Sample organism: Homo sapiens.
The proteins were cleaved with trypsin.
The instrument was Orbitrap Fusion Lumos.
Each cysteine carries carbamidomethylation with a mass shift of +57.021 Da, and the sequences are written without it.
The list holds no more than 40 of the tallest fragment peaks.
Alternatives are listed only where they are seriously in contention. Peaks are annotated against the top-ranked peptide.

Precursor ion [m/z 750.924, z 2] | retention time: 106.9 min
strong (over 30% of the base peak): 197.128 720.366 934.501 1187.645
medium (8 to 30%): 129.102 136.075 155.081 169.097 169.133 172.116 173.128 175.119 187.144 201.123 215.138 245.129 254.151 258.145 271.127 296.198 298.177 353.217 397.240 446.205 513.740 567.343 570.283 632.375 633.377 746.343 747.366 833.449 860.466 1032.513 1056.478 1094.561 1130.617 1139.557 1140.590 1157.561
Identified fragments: {"720.366": "y6", "833.449": "y7 +L", "934.501": "y8 +T", "1130.617": "y10 +PV", "1187.645": "y11 +G", "215.138": "b2 +LT", "567.343": "b6", "129.102": "y1-H2O", "258.145": "y2-NH3", "197.128": "b2-H2O", "296.198": "b3-H2O", "353.217": "b4-H2O", "187.144": "a2", "155.081": "int. GP", "173.128": "int. TV-CO", "201.123": "int. TV", "254.151": "int. VGP", "298.177": "int. PVT", "446.205": "int. PSNF"}
Peptide: LTVGPVTLPSNFQK, probability 0.90
Mods: none | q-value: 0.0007 | Source protein: Post-GPI attachment to proteins factor 6 (PGAP6, Q9HCN3) | Position in protein: 241-254 | Observed mass: 1499.833 Da | Order taken from the database: L1-T2, P5-V6, P9-K14